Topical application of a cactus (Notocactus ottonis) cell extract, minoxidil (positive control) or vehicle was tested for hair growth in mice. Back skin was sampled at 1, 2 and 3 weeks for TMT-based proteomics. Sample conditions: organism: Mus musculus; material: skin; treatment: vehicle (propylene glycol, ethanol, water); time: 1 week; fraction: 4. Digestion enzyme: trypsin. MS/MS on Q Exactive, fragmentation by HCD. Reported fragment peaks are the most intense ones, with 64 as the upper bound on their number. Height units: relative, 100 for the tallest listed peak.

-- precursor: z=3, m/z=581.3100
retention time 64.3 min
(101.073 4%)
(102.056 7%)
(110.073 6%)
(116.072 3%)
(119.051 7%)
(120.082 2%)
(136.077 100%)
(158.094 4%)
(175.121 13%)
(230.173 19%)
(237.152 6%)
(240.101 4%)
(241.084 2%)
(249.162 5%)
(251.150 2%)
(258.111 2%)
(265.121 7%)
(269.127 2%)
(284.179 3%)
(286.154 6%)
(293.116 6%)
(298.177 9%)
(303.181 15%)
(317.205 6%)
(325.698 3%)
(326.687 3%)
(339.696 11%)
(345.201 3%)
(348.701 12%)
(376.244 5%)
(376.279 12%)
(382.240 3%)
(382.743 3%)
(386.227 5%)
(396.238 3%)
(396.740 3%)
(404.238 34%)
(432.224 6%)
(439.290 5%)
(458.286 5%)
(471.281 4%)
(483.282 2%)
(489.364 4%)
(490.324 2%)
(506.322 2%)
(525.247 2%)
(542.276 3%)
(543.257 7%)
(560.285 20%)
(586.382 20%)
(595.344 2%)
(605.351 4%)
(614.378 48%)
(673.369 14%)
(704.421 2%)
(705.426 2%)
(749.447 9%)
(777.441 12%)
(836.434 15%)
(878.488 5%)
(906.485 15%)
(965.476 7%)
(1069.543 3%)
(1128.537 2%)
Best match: (tmt)-SSPLYEYIQEQR 99%
Modified residues: a TMT 6/10/11-plex tag on the N-terminus | Formula: C75[13C]4H121N18[15N]O25 | Theoretical neutral mass: 1740.8886 Da | Protein match: Trichohyalin (Tchh, A0A0B4J1F9) | Observed mass: 1740.908 Da
Assignments: y1 = 175.121, y2 = 303.181, y3 = 432.224, y4 = 560.285, y5 = 673.369, y6 = 836.434, y7 = 965.476, y8 = 1128.537, b1 = 317.205, b2 = 404.238, b4 = 614.378, b5 = 777.441, b6 = 906.485, b7 = 1069.543, y1-NH3 = 158.094, y2-NH3 = 286.154, y4-H2O = 542.276, y4-NH3 = 543.257, b2-H2O = 386.227, b3-H2O = 483.282, a2 = 376.244, a4 = 586.382, a5 = 749.447, a6 = 878.488, int QE-H2O = 240.101, int QE = 258.111, int YE-CO = 265.121, int YE = 293.116, int SPL = 298.177, imm. Q = 101.073, imm. E = 102.056, imm. Y = 136.077, whole tag = 230.173